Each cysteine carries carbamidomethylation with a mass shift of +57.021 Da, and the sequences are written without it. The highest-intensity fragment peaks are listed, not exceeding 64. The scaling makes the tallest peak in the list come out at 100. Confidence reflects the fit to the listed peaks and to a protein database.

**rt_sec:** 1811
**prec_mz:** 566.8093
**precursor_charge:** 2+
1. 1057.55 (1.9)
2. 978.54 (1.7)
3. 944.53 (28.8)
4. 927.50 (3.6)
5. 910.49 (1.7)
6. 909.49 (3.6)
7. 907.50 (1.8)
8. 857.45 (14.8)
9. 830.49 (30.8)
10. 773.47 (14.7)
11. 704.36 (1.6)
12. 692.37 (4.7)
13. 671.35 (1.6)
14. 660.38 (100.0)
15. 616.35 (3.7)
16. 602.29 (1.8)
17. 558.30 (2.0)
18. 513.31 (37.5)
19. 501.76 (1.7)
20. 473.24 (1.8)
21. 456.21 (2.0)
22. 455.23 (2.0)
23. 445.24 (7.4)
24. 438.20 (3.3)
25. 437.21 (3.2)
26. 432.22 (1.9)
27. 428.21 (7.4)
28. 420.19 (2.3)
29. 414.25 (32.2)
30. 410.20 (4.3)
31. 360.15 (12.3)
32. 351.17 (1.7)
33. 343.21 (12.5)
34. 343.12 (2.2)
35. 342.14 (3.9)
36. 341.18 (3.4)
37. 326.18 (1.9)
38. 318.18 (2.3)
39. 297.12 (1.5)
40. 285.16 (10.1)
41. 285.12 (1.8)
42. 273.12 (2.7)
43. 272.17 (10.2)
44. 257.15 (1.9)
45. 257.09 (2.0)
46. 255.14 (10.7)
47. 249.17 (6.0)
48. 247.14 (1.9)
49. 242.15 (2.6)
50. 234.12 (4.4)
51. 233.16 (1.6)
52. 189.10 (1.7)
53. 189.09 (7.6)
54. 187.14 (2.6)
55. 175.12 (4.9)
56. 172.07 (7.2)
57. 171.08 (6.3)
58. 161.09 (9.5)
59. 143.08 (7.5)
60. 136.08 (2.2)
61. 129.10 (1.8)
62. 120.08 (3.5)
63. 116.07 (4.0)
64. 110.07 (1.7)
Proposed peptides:
  STNGLFVAAPR (firm)
Formula: C50H81N15O15
Calculated monoisotopic mass: 1131.6037 Da
Backbone bonds with an ion: 9 of 10
From protein: Chitinase ChiA (chiA, A5FB63)
Taxon: Flavobacterium johnsoniae
Measured neutral mass: 1131.604 Da
Peptide ends: one end was not made by the enzyme
Fragment matches: 120.08 imm. F | 143.08 int AA | 161.09 a2 | 171.08 b2-H2O | 172.07 int NG | 175.12 y1 | 189.09 b2 | 242.15 int VAA | 247.14 int FV | 255.14 y2-NH3 | 272.17 y2 | 273.12 int TNG | 285.12 b3-H2O | 285.16 int NGL | 318.18 int GLF | 326.18 y3-NH3 | 342.14 b4-H2O | 343.12 b4-NH3 | 343.21 y3 | 360.15 b4 | 414.25 y4 | 432.22 int NGLF | 445.24 a5 | 455.23 b5-H2O | 456.21 b5-NH3 | 473.24 b5 | 513.31 y5 | 602.29 b6-H2O | 660.38 y6 | 773.47 y7 | 830.49 y8 | 927.50 y9-NH3 | 944.53 y9

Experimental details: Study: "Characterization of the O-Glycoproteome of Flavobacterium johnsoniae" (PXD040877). Species of origin: Flavobacterium johnsoniae UW101. Sample details: strain: UW101; extract: SDS-PAGE gel bands, trypsin digest. Digestion of the proteins employed trypsin. Mass spectrometer: Orbitrap Fusion Lumos.